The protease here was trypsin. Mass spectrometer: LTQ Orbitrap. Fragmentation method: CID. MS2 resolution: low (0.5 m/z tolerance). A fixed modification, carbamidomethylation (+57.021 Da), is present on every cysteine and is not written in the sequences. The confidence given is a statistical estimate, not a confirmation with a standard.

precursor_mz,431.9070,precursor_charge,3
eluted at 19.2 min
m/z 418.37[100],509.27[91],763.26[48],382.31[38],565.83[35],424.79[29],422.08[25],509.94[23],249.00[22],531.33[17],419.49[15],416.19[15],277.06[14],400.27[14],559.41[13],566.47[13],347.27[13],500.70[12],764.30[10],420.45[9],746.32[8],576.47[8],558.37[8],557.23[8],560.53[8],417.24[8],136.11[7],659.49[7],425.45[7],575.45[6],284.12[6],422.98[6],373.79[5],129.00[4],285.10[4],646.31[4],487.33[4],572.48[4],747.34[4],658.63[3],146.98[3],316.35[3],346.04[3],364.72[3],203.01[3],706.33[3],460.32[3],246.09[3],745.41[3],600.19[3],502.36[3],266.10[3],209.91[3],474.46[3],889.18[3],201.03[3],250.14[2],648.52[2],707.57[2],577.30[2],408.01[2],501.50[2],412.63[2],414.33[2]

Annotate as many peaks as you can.
y1+ +K 146.98
y2+ +V 246.09
y3+ +T 347.27
y4+ +A 418.37
y5+ +I 531.33
y6+ +D 646.31
y9++ +KEN 509.27
y10++ +L 565.83
b2+ +YL 277.06
b5+ +KEN 648.52
b6+ +D 763.26
b6++ 382.31
b8++ +IA 474.46
y4-H2O+ 400.27
b6-NH3+ 746.32
a2+ 249.00
y4+ 13C 419.49
b6-NH3+ 13C 747.34
b6+ 13C 764.30

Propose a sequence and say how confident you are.
YLKENDIATVK [confident]

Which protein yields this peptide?
Elongation factor P (efp, A0A5D0WIN5, Acetobacterium wieringae), residues 104 to 114.

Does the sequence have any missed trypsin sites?
1, namely after K3.